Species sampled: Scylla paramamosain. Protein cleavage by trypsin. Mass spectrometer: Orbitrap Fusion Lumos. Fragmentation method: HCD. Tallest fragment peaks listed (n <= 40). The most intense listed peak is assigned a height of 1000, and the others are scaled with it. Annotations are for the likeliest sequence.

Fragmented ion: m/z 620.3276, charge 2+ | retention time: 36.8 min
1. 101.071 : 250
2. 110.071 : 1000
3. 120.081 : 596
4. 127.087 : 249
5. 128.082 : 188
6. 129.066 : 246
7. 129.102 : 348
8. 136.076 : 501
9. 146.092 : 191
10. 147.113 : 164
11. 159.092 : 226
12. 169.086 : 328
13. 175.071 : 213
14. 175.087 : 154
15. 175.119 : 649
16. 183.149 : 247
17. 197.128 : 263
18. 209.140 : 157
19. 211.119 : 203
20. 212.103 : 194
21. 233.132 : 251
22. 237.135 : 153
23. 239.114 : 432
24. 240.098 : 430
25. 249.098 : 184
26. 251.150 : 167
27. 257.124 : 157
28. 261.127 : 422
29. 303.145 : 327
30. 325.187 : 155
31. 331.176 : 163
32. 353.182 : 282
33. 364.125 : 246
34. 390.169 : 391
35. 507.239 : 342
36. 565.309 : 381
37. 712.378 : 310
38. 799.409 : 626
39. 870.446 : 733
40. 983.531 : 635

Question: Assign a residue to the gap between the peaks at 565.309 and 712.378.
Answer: The residue matching the gap of 147.069 is phenylalanine (F), residue mass 147.068.

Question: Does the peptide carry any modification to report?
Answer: No, none.

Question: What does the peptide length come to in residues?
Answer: 11 residues long.

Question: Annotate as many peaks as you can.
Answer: 175.119 y1, 565.309 y5, 712.378 y6, 799.409 y7, 870.446 y8, 983.531 y9, 257.124 b2, 239.114 b2-H2O, 240.098 b2-NH3, 353.182 b3-NH3, 101.071 a1, 120.081 imm. F, 136.076 imm. Y

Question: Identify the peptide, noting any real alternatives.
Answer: QQLASFGGYLR, probability 99%

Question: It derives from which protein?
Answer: Basement membrane-specific heparan sulfate proteoglycan core protein-like (O3P69_003489, A0AAW0UHW4), residues 2181 to 2191.

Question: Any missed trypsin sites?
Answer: Count: 0.

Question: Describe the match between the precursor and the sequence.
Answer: Calculated m/z 620.3277 implies an error of -0.1 ppm.

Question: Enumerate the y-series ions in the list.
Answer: y1, y5, y6, y7, y8 and y9.